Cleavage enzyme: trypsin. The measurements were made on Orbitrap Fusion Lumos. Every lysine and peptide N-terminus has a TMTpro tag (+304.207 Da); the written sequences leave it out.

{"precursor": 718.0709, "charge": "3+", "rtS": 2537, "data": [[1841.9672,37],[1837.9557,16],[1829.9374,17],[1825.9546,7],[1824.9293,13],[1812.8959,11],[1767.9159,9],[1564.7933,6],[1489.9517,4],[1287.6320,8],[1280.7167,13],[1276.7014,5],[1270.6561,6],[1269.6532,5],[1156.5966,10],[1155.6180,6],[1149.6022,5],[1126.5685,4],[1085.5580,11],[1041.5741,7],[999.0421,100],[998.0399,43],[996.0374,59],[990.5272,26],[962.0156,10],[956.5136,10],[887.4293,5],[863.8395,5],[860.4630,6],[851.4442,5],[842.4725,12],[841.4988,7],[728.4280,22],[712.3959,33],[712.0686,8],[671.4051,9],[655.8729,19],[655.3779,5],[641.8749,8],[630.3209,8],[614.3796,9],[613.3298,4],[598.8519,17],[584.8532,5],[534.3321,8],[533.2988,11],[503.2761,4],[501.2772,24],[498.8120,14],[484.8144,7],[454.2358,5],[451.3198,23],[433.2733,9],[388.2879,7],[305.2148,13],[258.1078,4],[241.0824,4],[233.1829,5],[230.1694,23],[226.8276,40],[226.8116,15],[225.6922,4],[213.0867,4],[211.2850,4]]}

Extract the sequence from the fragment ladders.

The 3+ precursor ion, m/z 718.0709, has neutral mass 2151.191 Da.

y ladder, read from the C-terminal end, beginning with water plus a proton (19.018):
y1 451.3198: +432.3020 = K(+304.21)
y2 614.3796: +163.0598 = Y
y3 671.4051: +57.0255 = G
y4 728.4280: +57.0229 = G
y5 842.4725: +114.0445 = N
y6 956.5136: +114.0411 = N
y7 1085.5580: +129.0444 = E
y8 1156.5966: +71.0386 = A
y9 1287.6320: +131.0354 = M
How far from the last y ion to MH+? 864.57 = a mass that would fit K(+304.21) + Q, after taking off the terminal +304.21

Reading, N- to C-terminus: [gap 864.57]MAENNGGYK (unresolved stretches are given as masses).

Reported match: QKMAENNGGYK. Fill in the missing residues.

(+304.21)-QK(+304.21) accounts for the 864.57 gap (calc. 864.568).
Calculated mass 2151.193 Da; observed 2151.191 Da.

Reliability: 0.99
Interpreted peaks: 712.40 p-NH3+++ | 451.32 y1 | 728.43 y4 | 655.87 b6++ | 598.85 b5++ | 498.81 b3++ | 305.21 whole tag | 842.47 y5 | 1085.56 y7 | 956.51 y6 | 1156.60 y8 | 614.38 y2 | 671.41 y3 | 433.27 b1 | 1287.63 y9 | 712.07 p-H2O+++ | 534.33 b4++ | 860.46 y10++ | 851.44 b10++